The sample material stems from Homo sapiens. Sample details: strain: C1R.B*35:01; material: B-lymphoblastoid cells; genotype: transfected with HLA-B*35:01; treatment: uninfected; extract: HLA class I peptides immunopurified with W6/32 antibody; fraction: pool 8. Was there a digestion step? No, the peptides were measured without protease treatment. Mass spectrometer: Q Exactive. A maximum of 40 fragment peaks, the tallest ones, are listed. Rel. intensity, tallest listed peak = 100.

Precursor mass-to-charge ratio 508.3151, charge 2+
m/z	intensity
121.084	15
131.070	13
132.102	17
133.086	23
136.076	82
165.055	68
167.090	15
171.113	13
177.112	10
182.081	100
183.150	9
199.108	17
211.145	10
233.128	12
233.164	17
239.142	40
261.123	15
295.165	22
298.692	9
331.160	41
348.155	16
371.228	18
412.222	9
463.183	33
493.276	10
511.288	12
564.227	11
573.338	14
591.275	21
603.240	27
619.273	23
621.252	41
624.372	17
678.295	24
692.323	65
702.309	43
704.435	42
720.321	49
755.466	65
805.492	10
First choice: PINSVLLFL [likely]
Measured neutral mass: 1014.616 Da
Labelled peaks: y1 132.10 | a2 183.15 | b2 211.15 | b4 412.22 | b5-H2O 493.28 | b5 511.29 | b6 624.37 | y7 805.49